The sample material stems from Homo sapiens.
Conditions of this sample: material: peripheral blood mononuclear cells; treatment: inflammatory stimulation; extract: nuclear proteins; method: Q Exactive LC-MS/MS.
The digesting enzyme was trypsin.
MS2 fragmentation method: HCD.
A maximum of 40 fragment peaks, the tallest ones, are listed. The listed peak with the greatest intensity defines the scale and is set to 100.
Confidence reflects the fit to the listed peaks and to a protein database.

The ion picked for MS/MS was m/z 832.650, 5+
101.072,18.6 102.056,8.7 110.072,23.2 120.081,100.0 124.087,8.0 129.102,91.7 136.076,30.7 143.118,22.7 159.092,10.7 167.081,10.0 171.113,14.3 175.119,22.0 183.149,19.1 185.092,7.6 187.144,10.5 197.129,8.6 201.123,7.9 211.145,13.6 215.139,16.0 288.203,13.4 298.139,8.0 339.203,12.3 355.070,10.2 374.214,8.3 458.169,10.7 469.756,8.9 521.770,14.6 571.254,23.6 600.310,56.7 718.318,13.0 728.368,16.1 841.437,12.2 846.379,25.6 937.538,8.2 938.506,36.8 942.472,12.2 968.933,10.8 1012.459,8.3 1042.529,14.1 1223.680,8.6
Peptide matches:
1) ELQQIRINEVKTEISVESKHQTLQ(+0.98)GLAFPLQPEAQR: outside chance
2) ELQQIRINEVKTEISVESKHQ(+0.98)TLQGLAFPLQPEAQR: outside chance
3) ELQQIRINEVKTEISVESKHQTLQGLAFPLQPEAQR with an M+1 precursor: outside chance
Neutral mass: 4158.214 Da
Fragment ions (top candidate): 175.119 = y1, 374.214 = y3, 600.310 = y5, 728.368 = y6, 938.506 = y8, 469.756 = y8++, 1223.680 = b10, 102.056 = a1, 215.139 = a2, 143.118 = internal-GL-CO, 171.113 = internal-GL, 183.149 = internal-PL-CO, 201.123 = internal-IS, 211.145 = internal-PL, 298.139 = internal-PEA, 339.203 = internal-PLQ, 101.072 = imm(Q), 110.072 = imm(H), 120.081 = imm(F)